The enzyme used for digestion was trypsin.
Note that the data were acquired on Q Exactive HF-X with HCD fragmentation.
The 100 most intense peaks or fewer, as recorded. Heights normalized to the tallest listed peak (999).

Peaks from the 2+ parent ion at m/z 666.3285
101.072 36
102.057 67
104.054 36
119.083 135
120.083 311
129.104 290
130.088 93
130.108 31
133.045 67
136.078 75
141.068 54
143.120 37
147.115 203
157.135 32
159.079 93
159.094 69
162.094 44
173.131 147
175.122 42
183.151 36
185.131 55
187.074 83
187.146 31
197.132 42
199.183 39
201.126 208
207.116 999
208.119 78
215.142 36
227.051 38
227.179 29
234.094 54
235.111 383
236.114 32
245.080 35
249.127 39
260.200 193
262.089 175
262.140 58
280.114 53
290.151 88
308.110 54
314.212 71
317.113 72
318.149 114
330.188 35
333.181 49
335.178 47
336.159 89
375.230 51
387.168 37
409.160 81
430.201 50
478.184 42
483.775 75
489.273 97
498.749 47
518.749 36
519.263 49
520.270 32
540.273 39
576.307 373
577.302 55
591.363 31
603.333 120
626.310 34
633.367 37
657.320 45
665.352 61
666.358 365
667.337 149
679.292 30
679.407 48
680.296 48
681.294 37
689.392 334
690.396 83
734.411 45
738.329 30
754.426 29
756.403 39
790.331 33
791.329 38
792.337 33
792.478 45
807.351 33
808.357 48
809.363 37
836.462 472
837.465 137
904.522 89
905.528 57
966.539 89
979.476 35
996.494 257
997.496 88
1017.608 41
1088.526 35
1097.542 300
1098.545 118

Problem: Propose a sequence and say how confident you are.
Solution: SFTC(cam)FLSNDLK (secure, 99%)

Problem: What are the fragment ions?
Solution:
y1	147.115
y2	260.200
y3	375.230
y4	489.273
y5	576.307
y6	689.392
y7	836.462
y8	996.494
y8(2+)	498.749
y9	1097.542
b2	235.111
b3	336.159
y1-18	129.104
y1-17	130.088
y8-17	979.476
y9-18(2+)	540.273
b3-18	318.149
b4-18	478.184
a2	207.116
precursor-18(2+)	657.320
int. LS-28	173.131
int. LS	201.126
int. TC(cam)-28	234.094
int. FT	249.127
int. TC(cam)	262.089
int. C(cam)F-28	280.114
int. C(cam)F	308.110
int. SND	317.113
int. FTC(cam)	409.160
int. LSND	430.201
imm. F	120.083
imm. C(cam)	133.045
y1-18 iso1	130.108
a2 iso1	208.119
b2 iso1	236.114
y6 iso1	690.396
y7 iso1	837.465
y8 iso1	997.496
y9 iso1	1098.545

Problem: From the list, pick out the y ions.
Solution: y1, y2, y3, y4, y5, y6, y7, y8 and y9.

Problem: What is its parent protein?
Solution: Ribosome biogenesis GTPase YqeH (yqeH, A0AAW8RCU2, Carnobacterium divergens), residues 285 to 295 (not unique: other genes encoding it, 1).

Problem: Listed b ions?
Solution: b2 and b3.